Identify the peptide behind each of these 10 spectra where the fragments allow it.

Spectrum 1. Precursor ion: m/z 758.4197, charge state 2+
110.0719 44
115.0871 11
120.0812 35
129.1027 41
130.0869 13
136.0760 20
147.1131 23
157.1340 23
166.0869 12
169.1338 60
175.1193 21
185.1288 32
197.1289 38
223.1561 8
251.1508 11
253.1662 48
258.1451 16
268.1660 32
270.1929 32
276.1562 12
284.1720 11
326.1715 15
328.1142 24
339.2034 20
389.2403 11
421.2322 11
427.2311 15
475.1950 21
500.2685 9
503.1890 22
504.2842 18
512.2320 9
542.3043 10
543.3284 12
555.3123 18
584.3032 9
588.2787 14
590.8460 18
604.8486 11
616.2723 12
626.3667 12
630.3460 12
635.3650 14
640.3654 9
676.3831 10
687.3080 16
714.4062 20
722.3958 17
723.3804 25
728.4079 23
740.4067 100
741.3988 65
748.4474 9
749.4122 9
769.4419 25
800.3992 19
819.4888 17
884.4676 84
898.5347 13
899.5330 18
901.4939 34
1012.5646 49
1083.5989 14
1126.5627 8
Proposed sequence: LRPMTGLDKPVAAF
Confidence in the match: 99%
Alternative assignments: -
Observed mass: 1514.825 Da | Termini: one end was not made by the enzyme
Annotated peaks: imm. F (120.0812), y1 (166.0869), b2-NH3 (253.1662), int(PVA) (268.1660), b2 (270.1929), int(PVAA) (339.2034), y5 (504.2842), b10^2 (555.3123), b11^2 (604.8486), b12^2 (640.3654), precursor-H2O^2 (749.4122), b7 (769.4419), b8 (884.4676), b9 (1012.5646)

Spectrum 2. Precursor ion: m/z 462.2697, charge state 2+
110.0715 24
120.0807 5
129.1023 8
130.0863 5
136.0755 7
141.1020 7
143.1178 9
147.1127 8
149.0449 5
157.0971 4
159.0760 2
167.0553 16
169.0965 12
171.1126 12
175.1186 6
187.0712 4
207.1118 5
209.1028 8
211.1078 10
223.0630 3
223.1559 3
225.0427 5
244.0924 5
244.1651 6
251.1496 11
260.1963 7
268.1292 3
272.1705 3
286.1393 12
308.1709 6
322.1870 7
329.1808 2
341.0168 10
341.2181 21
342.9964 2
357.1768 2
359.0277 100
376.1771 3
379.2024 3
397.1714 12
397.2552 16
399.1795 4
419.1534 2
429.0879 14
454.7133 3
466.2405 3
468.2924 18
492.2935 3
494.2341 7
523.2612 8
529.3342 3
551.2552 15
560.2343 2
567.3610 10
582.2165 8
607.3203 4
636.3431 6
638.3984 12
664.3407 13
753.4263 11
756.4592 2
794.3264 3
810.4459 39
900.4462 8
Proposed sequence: IGDAVAHLK
Confidence in the match: 99%
Alternative assignments: -
Observed mass: 922.525 Da | Termini: one end was not made by the enzyme
Annotated peaks: imm. H (110.0715), y1-H2O (129.1023), y1-NH3 (130.0863), a2 (143.1178), y1 (147.1127), b2 (171.1126), int(GDA) (244.0924), y2 (260.1963), b3-H2O (268.1292), b3 (286.1393), int(VAH) (308.1709), int(AHL) (322.1870), a4 (329.1808), b4 (357.1768), y3 (397.2552), y4 (468.2924), y5 (567.3610), a7 (636.3431), y6 (638.3984), b7 (664.3407), y7 (753.4263), y8 (810.4459)

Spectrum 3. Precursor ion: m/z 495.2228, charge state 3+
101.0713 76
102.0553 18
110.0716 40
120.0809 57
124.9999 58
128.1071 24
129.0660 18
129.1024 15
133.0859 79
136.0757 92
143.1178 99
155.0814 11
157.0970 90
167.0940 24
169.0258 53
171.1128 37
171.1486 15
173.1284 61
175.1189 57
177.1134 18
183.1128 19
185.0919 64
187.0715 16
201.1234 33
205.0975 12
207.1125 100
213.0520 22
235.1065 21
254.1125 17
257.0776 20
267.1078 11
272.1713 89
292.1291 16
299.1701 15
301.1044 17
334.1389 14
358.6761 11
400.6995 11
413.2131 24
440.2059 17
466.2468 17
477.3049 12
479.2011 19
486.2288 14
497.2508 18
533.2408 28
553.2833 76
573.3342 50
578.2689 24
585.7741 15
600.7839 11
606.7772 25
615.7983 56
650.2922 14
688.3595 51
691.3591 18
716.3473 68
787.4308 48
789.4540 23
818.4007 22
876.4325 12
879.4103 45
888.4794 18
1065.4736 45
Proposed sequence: SPSFGEYYSH[+57.0215]PR
Confidence in the match: 90%
Alternative assignments: -
Observed mass: 1482.647 Da
Annotated peaks: imm. E (102.0553), imm. H (110.0716), imm. F (120.0809), imm. Y (136.0757), a2 (157.0970), y1 (175.1189), b2 (185.0919), b3-H2O (254.1125), y2 (272.1713), int(SFG) (292.1291), int(FGE) (334.1389), y5^2 (358.6761), y6^2 (440.2059), y3 (466.2468), y8^2 (533.2408), y4 (553.2833), y9^2 (606.7772), y10^2 (650.2922), y5 (716.3473), y6 (879.4103), y8 (1065.4736)

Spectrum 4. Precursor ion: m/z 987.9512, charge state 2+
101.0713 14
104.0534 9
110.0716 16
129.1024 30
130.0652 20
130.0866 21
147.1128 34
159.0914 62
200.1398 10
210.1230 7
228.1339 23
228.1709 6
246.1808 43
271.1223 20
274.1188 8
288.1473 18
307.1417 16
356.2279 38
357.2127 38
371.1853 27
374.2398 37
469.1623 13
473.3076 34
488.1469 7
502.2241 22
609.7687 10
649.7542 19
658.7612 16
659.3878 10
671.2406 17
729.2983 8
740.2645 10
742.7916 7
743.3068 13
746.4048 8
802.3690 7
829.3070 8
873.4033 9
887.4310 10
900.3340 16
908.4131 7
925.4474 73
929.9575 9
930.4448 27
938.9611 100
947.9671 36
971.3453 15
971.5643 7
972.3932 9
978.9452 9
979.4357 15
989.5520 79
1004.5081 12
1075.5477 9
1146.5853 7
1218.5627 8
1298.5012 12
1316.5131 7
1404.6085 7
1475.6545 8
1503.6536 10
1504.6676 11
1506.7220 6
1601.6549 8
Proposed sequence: MRT[+79.9663]MASAAAGSNSWVQVK
Confidence in the match: 99%
Alternative assignments: -
Observed mass: 1973.888 Da
Annotated peaks: imm. Q (101.0713), imm. M (104.0534), y1-H2O (129.1024), y1-NH3 (130.0866), y1 (147.1128), imm. W (159.0914), int(VQ-CO) (200.1398), int(VQ) (228.1339), y2-H2O (228.1709), y2 (246.1808), b2-NH3 (271.1223), int(SW) (274.1188), b2 (288.1473), y3-H2O (356.2279), y3-NH3 (357.2127), b3-H3PO4 (371.1853), y3 (374.2398), b3 (469.1623), y4 (473.3076), b4-H3PO4 (502.2241), b13-H3PO4^2 (609.7687), b13-H2O^2 (649.7542), b13^2 (658.7612), y5 (659.3878), b5 (671.2406), b6-H2O (740.2645), b14-H2O^2 (742.7916), y6 (746.4048), b8-H3PO4 (802.3690), b7 (829.3070), b9-H3PO4 (873.4033), b8 (900.3340), precursor-H3PO4^2 (938.9611), precursor-H2O^2 (978.9452), precursor-NH3^2 (979.4357), y9 (1004.5081), y10 (1075.5477), y11 (1146.5853), b13-H2O (1298.5012), b13 (1316.5131), b14-H3PO4 (1404.6085), y15 (1506.7220), b15 (1601.6549)

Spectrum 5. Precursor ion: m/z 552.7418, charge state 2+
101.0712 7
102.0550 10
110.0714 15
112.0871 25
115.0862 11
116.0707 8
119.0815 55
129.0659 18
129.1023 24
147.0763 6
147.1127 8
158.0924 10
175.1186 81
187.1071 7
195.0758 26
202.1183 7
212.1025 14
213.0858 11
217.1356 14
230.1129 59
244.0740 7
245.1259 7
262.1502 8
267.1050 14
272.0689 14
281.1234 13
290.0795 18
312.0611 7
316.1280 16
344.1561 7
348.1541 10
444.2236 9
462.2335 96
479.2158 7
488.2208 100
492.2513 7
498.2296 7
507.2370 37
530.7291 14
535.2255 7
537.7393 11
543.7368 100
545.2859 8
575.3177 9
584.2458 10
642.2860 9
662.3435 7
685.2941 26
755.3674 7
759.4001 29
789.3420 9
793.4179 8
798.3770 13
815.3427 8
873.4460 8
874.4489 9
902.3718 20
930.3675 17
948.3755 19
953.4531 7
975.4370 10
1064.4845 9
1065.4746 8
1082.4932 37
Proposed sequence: EC[+57.0215]ITSMVSR plus a sodium ion in place of a proton (+21.982 Da), site not determined
Confidence in the match: 55%
Alternative assignments: none of these, 45%
Observed mass: 1103.469 Da
Annotated peaks: imm. R-NH3 (112.0871), y1-NH3 (158.0924), y1 (175.1186), y2-NH3 (245.1259), y2 (262.1502), b2 (312.0611), precursor-H2O^2 (543.7368), y7 (793.4179), a8 (902.3718), b8 (930.3675), y8 (953.4531)

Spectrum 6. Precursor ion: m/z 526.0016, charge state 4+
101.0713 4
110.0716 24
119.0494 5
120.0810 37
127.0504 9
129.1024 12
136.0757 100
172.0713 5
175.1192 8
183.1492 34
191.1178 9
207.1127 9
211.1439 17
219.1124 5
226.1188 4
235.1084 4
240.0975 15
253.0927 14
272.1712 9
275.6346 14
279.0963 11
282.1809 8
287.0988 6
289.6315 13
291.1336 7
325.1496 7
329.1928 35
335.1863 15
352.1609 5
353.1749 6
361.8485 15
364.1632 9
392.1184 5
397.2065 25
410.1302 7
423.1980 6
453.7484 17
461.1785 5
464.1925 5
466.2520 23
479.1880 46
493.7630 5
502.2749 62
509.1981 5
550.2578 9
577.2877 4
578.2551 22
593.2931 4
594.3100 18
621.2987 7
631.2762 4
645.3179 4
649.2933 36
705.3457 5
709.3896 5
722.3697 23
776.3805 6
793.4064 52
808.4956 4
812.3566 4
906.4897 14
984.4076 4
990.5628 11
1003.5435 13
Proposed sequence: PEHDVAYDGNPLAQQHGPR
Confidence in the match: 99%
Alternative assignments: -
Observed mass: 2099.977 Da | Termini: one end was not made by the enzyme
Annotated peaks: imm. Q (101.0713), imm. H (110.0716), imm. Y (136.0757), int(GN) (172.0713), y1 (175.1192), int(PL-CO) (183.1492), int(AY-CO) (207.1127), int(PL) (211.1439), int(AY) (235.1084), b4^2 (240.0975), int(HD) (253.0927), y2 (272.1712), int(YD) (279.0963), int(PLA) (282.1809), int(DGN) (287.0988), b5^2 (289.6315), b6^2 (325.1496), y3 (329.1928), y9^3 (335.1863), int(HDV) (352.1609), y6-NH3^2 (353.1749), b3 (364.1632), y7^2 (397.2065), int(HDVA) (423.1980), y8^2 (453.7484), b4-H2O (461.1785), b8^2 (464.1925), y4 (466.2520), b4 (479.1880), y9-NH3^2 (493.7630), y9^2 (502.2749), a5 (550.2578), y5-NH3 (577.2877), b5 (578.2551), y5 (594.3100), a6 (621.2987), y12^2 (645.3179), b6 (649.2933), y6-NH3 (705.3457), y6 (722.3697), y7-NH3 (776.3805), y7 (793.4064), b7 (812.3566), y8 (906.4897), b9 (984.4076), y9 (1003.5435)

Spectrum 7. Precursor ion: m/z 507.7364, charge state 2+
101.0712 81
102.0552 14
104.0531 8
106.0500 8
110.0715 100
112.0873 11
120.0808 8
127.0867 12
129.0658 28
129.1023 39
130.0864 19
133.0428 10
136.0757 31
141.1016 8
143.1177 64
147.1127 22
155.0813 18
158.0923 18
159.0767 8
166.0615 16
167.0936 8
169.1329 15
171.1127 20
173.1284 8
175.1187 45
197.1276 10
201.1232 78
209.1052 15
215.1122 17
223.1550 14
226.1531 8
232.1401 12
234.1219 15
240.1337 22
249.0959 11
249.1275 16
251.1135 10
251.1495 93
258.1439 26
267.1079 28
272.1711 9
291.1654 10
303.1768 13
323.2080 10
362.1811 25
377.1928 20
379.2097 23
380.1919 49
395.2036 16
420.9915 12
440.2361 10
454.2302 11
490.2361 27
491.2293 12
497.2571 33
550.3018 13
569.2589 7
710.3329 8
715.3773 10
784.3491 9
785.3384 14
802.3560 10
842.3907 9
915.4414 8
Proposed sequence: EHLGLC[+57.0215]QAS
Confidence in the match: 65%
Alternative assignments: none of these, 35%
Observed mass: 1013.458 Da
Annotated peaks: imm. Q (101.0712), a1 (102.0552), y1 (106.0500), imm. H (110.0715), imm. C(cam) (133.0428), y2-H2O (159.0767), b2-H2O (249.0959), b2 (267.1079), b3-H2O (362.1811), b3 (380.1919), b5 (550.3018), b6 (710.3329)

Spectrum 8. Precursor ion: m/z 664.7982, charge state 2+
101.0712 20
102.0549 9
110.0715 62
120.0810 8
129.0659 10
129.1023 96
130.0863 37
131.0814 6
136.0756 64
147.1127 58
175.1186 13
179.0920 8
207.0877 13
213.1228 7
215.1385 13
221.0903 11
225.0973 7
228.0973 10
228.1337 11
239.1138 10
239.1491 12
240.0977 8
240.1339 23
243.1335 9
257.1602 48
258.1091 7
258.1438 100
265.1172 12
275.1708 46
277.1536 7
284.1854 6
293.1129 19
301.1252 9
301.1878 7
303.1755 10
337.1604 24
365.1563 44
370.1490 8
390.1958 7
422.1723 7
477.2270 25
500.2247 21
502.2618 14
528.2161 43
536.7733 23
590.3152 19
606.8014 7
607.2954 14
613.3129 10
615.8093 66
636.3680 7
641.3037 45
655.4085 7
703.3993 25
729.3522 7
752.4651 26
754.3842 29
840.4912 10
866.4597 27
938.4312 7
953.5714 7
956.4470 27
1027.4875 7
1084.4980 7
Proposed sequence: SAS[+79.9663]HYLLSDQK
Confidence in the match: 90%
Alternative assignments: S[+79.9663]ASHYLLSDQK, 10%
Observed mass: 1327.582 Da
Annotated peaks under the best match: imm. Q (101.0712), imm. H (110.0715), y1-H2O (129.1023), y1-NH3 (130.0863), a2 (131.0814), imm. Y (136.0756), y1 (147.1127), b3-H3PO4 (228.0973), y2-H2O (257.1602), y2-NH3 (258.1438), y2 (275.1708), int(YL) (277.1536), b4-H3PO4 (365.1563), b6^2 (370.1490), y3 (390.1958), y4 (477.2270), y8^2 (502.2618), b5-H3PO4 (528.2161), y9-H3PO4^2 (536.7733), y5 (590.3152), precursor-H3PO4^2 (615.8093), b6-H3PO4 (641.3037), y6 (703.3993), b7-H3PO4 (754.3842), y7 (866.4597), b9-H3PO4 (956.4470), b10-H3PO4 (1084.4980)

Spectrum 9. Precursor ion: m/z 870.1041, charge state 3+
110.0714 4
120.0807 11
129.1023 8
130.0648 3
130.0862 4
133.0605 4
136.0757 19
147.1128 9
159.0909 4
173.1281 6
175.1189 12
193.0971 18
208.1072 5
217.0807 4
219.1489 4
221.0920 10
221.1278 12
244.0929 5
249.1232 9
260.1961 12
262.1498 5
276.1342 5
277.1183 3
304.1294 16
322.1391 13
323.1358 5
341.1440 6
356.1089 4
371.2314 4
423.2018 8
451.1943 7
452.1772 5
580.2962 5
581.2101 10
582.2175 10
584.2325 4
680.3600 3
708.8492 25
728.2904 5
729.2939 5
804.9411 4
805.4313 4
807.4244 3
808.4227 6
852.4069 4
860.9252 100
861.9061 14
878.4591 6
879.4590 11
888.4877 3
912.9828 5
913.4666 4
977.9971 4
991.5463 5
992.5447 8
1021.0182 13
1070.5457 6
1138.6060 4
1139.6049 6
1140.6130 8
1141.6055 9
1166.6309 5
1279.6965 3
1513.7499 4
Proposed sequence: GYTFVSETDTEVIAH[+57.0215]LVNWELK
Confidence in the match: 35%
Alternative assignments: none of these, 65%
Observed mass: 2607.290 Da
Annotated peaks: imm. H (110.0714), imm. F (120.0807), y1-H2O (129.1023), y1-NH3 (130.0862), imm. Y (136.0757), y1 (147.1128), imm. W (159.0909), a2 (193.0971), b2 (221.0920), y2 (260.1961), b3-H2O (304.1294), b3 (322.1391), y3-H2O (371.2314), b4-H2O (451.1943), y13^2 (804.9411), y15^2 (912.9828), y17^2 (1021.0182), y18^2 (1070.5457), y9 (1166.6309)

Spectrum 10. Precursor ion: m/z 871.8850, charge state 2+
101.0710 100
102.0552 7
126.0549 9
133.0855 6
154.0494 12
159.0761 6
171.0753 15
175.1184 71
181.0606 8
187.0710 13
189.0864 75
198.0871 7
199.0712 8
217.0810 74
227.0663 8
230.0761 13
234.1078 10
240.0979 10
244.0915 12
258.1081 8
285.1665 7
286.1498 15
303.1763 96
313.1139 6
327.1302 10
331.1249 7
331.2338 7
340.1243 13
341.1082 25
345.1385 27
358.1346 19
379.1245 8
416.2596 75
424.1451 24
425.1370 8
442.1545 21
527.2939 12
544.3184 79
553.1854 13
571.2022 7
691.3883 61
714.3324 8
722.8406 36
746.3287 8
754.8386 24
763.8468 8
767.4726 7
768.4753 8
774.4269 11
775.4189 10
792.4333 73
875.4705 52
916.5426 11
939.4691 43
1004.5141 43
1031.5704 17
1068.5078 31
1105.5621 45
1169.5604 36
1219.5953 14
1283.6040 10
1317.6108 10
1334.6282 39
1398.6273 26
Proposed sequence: SEQN[+0.9840]NTEM[+15.9949]TFQIQR
Confidence in the match: 75%
Alternative assignments: SEQNN[+0.9840]TEM[+15.9949]TFQIQR, 25%
Observed mass: 1741.755 Da
Annotated peaks under the best match: imm. Q (101.0710), imm. E (102.0552), y1 (175.1184), a2 (189.0864), b2-H2O (199.0712), b2 (217.0810), int(N[+0.9840]N) (230.0761), int(EQ-H2O) (240.0979), int(QN[+0.9840]) (244.0915), int(EQ) (258.1081), y2-H2O (285.1665), y2-NH3 (286.1498), y2 (303.1763), int(N[+0.9840]NT-H2O) (313.1139), b3-H2O (327.1302), int(N[+0.9840]NT) (331.1249), b3 (345.1385), int(QN[+0.9840]N) (358.1346), y3 (416.2596), b4-H2O (442.1545), y4-NH3 (527.2939), y4 (544.3184), y5 (691.3883), y12-H2O^2 (754.8386), y12^2 (763.8468), y6-H2O (774.4269), y6 (792.4333), y7-CH4SO (875.4705), y7 (939.4691), y8-CH4SO (1004.5141), y8 (1068.5078), y9-CH4SO (1105.5621), y9 (1169.5604), y10-CH4SO (1219.5953), y10 (1283.6040), y11-CH4SO (1334.6282), y11 (1398.6273)

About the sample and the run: The proteins were cleaved with trypsin. Fragment spectra were generated by HCD and measured on Q Exactive HF.